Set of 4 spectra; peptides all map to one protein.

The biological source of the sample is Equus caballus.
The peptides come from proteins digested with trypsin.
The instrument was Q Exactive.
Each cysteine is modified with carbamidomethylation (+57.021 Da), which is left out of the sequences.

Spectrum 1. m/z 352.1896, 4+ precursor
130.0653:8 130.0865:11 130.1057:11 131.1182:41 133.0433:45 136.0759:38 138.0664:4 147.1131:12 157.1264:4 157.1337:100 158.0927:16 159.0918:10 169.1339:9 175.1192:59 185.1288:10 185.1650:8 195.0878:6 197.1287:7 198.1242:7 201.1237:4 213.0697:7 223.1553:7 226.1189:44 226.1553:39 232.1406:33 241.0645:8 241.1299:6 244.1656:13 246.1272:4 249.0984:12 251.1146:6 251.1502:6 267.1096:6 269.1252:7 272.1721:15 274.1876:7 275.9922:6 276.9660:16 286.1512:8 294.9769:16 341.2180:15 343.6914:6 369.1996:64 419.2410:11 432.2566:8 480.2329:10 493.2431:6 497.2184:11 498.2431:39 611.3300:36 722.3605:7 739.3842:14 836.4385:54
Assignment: ALCPKPQIEHGR - 0.99
Interpreted peaks: a2 157.1337, y3 369.1996, y1 175.1192, y7 836.4385, imm C(cam) 133.0433, internal PQ 226.1189, y4 498.2431, internal PK 226.1553, y5 611.3300, y2 232.1406, y1-NH3 158.0927, y6 739.3842, internal EH-H2O 249.0984, b2 185.1288, y4-H2O 480.2329, internal PQ-CO 198.1242, y6-NH3 722.3605, internal EH 267.1096, internal HG 195.0878

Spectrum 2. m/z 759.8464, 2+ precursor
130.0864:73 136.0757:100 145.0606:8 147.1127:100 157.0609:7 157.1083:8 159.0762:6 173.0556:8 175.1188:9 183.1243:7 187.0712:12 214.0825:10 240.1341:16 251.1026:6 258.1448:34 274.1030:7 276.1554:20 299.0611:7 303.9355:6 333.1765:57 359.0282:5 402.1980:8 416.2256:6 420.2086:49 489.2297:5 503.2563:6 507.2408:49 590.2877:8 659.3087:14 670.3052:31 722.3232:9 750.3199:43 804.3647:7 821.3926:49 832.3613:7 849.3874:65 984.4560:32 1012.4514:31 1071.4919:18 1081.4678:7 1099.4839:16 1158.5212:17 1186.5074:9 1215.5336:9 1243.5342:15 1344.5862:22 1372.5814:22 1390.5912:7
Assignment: RASTSSCVYSSGEK - 0.99
Interpreted peaks: imm Y 136.0757, y1 147.1127, y1-NH3 130.0864, b8 849.3874, y3 333.1765, y4 420.2086, a8 821.3926, y5 507.2408, b7 750.3199, y2-H2O 258.1448, a9 984.4560, b9 1012.4514, y6 670.3052, a13 1344.5862, b13 1372.5814, y2 276.1554, a10 1071.4919, a11 1158.5212, b10 1099.4839, b12 1243.5342, internal GE 187.0712, b11 1186.5074, a12 1215.5336, a7 722.3232, b6 590.2877, internal SG 145.0606, y4-H2O 402.1980, b10-H2O 1081.4678, internal SGE 274.1030, b8-NH3 832.3613, b5 503.2563, internal YS 251.1026, internal AS 159.0762, b4 416.2256, y5-H2O 489.2297

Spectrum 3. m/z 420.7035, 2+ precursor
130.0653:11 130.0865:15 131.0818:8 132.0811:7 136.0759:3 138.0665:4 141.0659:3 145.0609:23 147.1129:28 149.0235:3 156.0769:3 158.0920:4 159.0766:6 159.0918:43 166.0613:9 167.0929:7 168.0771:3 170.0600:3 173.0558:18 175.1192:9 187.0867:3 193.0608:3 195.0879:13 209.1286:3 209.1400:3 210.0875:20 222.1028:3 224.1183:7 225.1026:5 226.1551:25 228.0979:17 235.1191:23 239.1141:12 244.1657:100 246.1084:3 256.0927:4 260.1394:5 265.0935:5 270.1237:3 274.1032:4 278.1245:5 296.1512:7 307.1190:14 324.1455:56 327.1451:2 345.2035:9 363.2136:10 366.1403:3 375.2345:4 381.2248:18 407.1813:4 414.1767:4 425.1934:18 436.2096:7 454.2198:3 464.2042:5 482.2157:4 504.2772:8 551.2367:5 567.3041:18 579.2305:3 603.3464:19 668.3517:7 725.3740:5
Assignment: DGTWHPK - 0.99
Interpreted peaks: y2 244.1657, internal WH 324.1455, imm W 159.0918, y1 147.1129, y2-H2O 226.1551, a2 145.0609, internal HP 235.1191, b2 173.0558, y3 381.2248, y4 567.3041, internal TWH 425.1934, y1-NH3 130.0865, y3-H2O 363.2136, internal GT-CO 131.0818, internal WH-CO 296.1512, y5 668.3517, internal GT 159.0766, y6 725.3740, b3-H2O 256.0927, b3 274.1032, internal TWH-H2O 407.1813, internal GTWH 482.2157, a3 246.1084, internal GT-H2O 141.0659, b5-H2O 579.2305

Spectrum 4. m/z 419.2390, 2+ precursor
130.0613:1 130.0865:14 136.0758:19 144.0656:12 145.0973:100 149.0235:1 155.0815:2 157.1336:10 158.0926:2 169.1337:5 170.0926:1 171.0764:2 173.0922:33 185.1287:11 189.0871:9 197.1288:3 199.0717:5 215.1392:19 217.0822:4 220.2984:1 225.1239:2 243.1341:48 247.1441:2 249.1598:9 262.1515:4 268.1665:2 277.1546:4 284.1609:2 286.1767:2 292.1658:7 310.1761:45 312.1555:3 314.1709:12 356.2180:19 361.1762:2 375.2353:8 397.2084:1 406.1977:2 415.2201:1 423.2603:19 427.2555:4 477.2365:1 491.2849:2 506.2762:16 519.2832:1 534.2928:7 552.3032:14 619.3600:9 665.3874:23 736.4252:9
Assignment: TALELYK - 0.99
Interpreted peaks: a2 145.0973, internal LE 243.1341, y2 310.1761, b2 173.0922, y5 665.3874, internal LEL 356.2180, y3 423.2603, internal LE-CO 215.1392, imm Y 136.0758, y4 552.3032, y1-NH3 130.0865, internal ALE 314.1709, internal AL 185.1287, internal AL-CO 157.1336, internal LY-CO 249.1598, y6 736.4252, y4-H2O 534.2928, y2-H2O 292.1658, internal ALEL 427.2555, internal LY 277.1546, b3-H2O 268.1665, internal ELY 406.1977, b2-H2O 155.0815, b3 286.1767, internal LE-H2O 225.1239, b4 415.2201, b4-H2O 397.2084, internal LELY 519.2832

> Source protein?
Complement component 4 binding protein alpha (C4BPA, A0A3Q2HVB6).

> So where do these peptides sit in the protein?
RASTSSCVYSSGEK (501-514), DGTWHPK (532-538), ALCPKPQIEHGR (599-610), TALELYK (684-690).

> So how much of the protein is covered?
Residues covered: 40; residues in the protein: 714; coverage: 6%.